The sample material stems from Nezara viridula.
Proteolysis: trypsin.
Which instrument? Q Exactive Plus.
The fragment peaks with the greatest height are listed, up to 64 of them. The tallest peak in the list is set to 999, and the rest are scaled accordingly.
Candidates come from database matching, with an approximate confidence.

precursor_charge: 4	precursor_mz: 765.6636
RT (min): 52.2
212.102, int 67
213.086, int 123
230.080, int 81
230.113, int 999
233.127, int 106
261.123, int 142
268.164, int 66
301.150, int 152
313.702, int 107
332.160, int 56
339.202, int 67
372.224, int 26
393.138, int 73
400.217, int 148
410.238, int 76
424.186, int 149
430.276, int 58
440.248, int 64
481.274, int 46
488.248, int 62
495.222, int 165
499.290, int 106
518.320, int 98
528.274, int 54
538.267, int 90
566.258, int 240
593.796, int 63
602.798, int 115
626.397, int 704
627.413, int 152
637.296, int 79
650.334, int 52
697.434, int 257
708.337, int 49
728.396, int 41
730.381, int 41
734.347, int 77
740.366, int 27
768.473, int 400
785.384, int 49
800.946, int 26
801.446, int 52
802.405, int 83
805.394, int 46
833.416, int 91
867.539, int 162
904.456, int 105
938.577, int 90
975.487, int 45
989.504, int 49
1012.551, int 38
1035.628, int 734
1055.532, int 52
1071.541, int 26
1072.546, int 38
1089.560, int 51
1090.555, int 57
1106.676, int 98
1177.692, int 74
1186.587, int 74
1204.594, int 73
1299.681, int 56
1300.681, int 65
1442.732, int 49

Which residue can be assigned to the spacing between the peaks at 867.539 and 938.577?
The match is alanine (A): gap 71.038, residue mass 71.037.

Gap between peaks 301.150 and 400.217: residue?
The match is valine (V): gap 99.067, residue mass 99.068.

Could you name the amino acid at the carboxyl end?
The residue is arginine (R).

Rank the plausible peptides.
TAQVVQTNFNTLAAPYYAAPAVAAPVLAAR
ID confidence: 0.95
Could also be: none close

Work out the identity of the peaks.
230.11 [int. QT], 1035.63 [y11], 626.40 [y6], 768.47 [y8], 697.43 [y7], 566.26 [int. PYYAA], 495.22 [int. APYY], 867.54 [y9], 301.15 [b3], 424.19 [int. PYY], 400.22 [b4], 261.12 [int. PY], 313.70 [y6++], 233.13 [int. PY-CO], 499.29 [b5], 518.32 [y11++], 1106.68 [y12], 938.58 [y10], 410.24 [int. PAVAA], 1186.59 [b11-H2O], 1204.59 [b11], 212.10 [int. QT-H2O], 339.20 [int. APAV], 268.16 [int. PAV], 430.28 [y4], 332.16 [int. APY], 989.50 [b9], 1442.73 [b14-NH3], 481.27 [b5-H2O], 728.40 [b7], 372.22 [a4], 800.95 [y16++]

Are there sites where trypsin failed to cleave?
Zero missed sites.